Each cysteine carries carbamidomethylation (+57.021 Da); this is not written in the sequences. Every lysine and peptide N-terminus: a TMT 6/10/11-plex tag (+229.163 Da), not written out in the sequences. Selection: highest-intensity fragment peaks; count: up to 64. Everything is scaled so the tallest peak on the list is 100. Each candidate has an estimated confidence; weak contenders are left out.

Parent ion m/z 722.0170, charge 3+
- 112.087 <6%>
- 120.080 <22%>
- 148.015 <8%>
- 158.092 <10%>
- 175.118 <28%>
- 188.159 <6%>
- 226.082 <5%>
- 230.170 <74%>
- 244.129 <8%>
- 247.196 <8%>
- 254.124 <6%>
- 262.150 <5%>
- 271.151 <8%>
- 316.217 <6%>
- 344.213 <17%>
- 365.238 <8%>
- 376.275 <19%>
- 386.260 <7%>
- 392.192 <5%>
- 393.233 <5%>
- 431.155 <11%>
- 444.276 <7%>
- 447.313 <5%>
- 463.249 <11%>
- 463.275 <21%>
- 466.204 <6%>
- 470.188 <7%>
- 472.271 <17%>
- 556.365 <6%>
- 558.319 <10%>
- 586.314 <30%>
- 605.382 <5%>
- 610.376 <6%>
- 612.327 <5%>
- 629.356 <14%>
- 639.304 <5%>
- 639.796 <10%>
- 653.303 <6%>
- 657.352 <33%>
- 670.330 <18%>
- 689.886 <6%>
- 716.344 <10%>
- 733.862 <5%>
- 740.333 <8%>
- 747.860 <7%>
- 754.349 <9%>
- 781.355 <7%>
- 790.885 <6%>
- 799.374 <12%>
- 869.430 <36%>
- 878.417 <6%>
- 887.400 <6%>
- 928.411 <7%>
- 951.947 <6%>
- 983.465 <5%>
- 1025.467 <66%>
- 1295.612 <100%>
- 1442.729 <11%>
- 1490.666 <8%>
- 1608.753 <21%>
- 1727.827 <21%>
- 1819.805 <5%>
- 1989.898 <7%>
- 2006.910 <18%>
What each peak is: y1 +R (175.118); y2 +S (262.150); y5 +NFF (670.330); y6 +E (799.374); y7 +E (928.411); y8 +P (1025.467); y10 +NR (1295.612); y12^2 +PD (754.349); b1 +N (344.213); b2 +Q (472.271); b3 +N (586.314); b4 +A (657.352); b6 +PD (869.430); b7 +N (983.465); b11^2 (747.860); b12 +N (1608.753); b13^2 +F (878.417); b14^2 +F (951.947); y1-NH3 (158.092); y3-NH3 (392.192); y5-NH3 (653.303); y6-H2O (781.355); y10-H2O^2 (639.304); y10-NH3^2 (639.796); y12-NH3 (1490.666); a1 (316.217); a2 (444.276); a3 (558.319); a4 (629.356); precursor-NH3^3 (716.344); int(NR) (271.151); int(PEEN) (470.188); imm R-NH3 (112.087); imm F (120.080); cleaved tag (230.170)
Interpretation: NQNAPDNRPEENFFSR (0.99)
Mods: only the fixed ones
Elemental formula: C89[13C]4H139N28[15N]O31
Calculated mass: 2163.0296 Da
Explained intensity: 72%
Bond coverage: 14 of 15
Neutral mass: 2163.029 Da
Order not shown by the fragments: P5-D6

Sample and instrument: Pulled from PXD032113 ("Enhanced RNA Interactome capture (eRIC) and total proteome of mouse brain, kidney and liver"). Species: Mus musculus. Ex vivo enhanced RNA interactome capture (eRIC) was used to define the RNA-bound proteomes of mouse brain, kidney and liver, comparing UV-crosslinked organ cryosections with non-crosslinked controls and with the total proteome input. Conditions of this sample: strain: C57BL/6J; genotype: wild type. Proteins were digested with trypsin. Instrument of acquisition: Orbitrap Fusion Lumos.